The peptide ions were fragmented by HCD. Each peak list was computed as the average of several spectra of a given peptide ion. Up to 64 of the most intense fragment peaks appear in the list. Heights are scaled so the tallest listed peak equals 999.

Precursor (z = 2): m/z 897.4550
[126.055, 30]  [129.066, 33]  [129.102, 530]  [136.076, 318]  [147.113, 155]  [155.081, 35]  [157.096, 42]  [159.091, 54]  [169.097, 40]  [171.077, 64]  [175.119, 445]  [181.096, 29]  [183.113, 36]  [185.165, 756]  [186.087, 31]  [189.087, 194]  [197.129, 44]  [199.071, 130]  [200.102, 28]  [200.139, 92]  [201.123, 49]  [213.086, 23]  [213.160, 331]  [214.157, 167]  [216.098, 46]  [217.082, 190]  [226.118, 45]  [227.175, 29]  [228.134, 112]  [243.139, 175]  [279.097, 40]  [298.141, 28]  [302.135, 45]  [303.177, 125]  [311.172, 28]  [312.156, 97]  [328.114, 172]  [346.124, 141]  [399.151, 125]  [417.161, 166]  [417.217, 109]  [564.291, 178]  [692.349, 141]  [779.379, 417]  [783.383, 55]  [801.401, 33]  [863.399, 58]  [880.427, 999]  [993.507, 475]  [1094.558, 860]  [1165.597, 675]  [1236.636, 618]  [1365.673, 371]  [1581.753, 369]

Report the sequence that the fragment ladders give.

The precursor at m/z 897.4550 with charge 2+ has a neutral mass of 1792.895 Da.

y series | from C-terminus | start H2O + H+ (19.018):
y1 175.119: +156.101 = R
y2 303.177: +128.058 = Q
y3 417.217: +114.040 = N
y4 564.291: +147.074 = F
y5 692.349: +128.058 = Q
y6 779.379: +87.030 = S
y7 880.427: +101.048 = T
y8 993.507: +113.080 = L/I
y9 1094.558: +101.051 = T
y10 1165.597: +71.039 = A
y11 1236.636: +71.039 = A
y12 1365.673: +129.037 = E
y14 1581.753: +216.080 = perhaps C + L/I, or D + T, or E + S (order unknown)
Gap between the last y ion and the whole peptide (MH+): 212.15 = perhaps L/I + V (order unknown)

Stepping through the b ions from the N-terminus, beginning from a proton (1.007):
b2 213.160: +212.153 = perhaps L/I + V (order unknown)
b? 801.401: +588.241 = an unread stretch

Putting the steps together: <gap 212.153><gap 216.080>EAATLTSQFNQR. This is not a full sequence. I and L are not distinguished.

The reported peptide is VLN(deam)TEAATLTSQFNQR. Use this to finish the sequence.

212.153 Da is VL, whose residues add up to 212.152.
216.080 Da is N(deam)T, whose residues add up to 216.075.
Its calculated mass is 1792.896 Da, and the precursor gives 1792.895.

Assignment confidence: secure
Peak annotations:
- 171.077: int(TS-H2O)
- 175.119: y1+
- 185.165: a2+
- 189.087: int(TS)
- 199.071: int(N(deam)T-H2O)
- 213.160: b2+
- 216.098: int(SQ)
- 217.082: int(N(deam)T)
- 302.135: int(TEA)
- 303.177: y2+
- 328.114: int(N(deam)TE-H2O)
- 346.124: int(N(deam)TE)
- 417.161: int(N(deam)TEA)
- 417.217: y3+
- 564.291: y4+
- 692.349: y5+
- 779.379: y6+
- 783.383: b8-H2O+
- 801.401: b8+
- 863.399: y7-NH3+
- 880.427: y7+
- 993.507: y8+
- 1094.558: y9+
- 1165.597: y10+
- 1236.636: y11+
- 1365.673: y12+
- 1581.753: y14+